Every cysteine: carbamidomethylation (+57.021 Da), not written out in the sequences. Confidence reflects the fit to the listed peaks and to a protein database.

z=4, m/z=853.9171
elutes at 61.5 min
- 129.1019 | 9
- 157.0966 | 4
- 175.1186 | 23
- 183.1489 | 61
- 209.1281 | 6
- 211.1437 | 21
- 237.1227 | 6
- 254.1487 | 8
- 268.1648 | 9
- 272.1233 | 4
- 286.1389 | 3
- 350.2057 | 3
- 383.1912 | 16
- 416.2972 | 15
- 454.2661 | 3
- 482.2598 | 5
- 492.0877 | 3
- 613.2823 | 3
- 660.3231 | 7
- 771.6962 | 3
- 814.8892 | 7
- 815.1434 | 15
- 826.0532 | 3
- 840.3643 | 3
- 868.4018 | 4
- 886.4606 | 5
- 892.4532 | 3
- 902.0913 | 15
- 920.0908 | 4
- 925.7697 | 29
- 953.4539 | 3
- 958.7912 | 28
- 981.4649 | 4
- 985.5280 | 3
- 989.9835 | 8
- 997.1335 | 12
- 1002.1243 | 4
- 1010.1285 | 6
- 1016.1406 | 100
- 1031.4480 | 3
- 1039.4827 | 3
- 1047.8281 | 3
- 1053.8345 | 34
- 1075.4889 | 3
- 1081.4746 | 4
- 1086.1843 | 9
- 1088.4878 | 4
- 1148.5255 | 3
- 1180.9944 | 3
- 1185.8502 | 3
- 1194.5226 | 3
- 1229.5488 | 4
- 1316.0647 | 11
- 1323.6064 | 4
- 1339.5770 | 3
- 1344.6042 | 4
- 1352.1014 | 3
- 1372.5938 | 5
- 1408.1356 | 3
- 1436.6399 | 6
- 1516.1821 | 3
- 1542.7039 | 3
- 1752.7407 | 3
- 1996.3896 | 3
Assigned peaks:
mz,ion
129.1019,a1
157.0966,b1
175.1186,y1
183.1489,int(PI-CO)
211.1437,int(PI)
254.1487,b2
268.1648,int(PIG)
272.1233,int(GDV)
286.1389,int(IGD)
383.1912,int(PIGD)
416.2972,y3
482.2598,int(PIGDV)
660.3231,y16 3+
814.8892,y28 4+
815.1434,y28 4+ isotope
868.4018,y21 3+
886.4606,y7
902.0913,y22 3+
925.7697,y23 3+
958.7912,y24 3+
981.4649,y16-NH3 2+
985.5280,y8
989.9835,y16 2+
997.1335,y25 3+
1016.1406,y26 3+
1053.8345,y27 3+
1086.1843,y28 3+
Sequence: [+43.0058]-LPIGDVATQYFADRDMFCAGRVPEEDLKR
Chance of being right: 0.90
Also possible: none close
Share of listed intensity explained: 76% | Protein match: T-complex protein 1 subunit eta (CCT7, Q99832) | Residues: 293-321 | Taxon: Homo sapiens | Neutral mass: 3411.639 Da | Order not shown by the fragments: Q9-D13, R14-R21, P23-D26, L27-K28

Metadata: The material is from Homo sapiens. Sample conditions: clinical group: histologically normal; time: fetal; material: testis; extract: basic reversed-phase peptide fractionation; method: basic reversed-phase fractionation, LTQ Orbitrap Elite; fraction: 22. The proteins were cleaved with trypsin. Peptides were fragmented with HCD.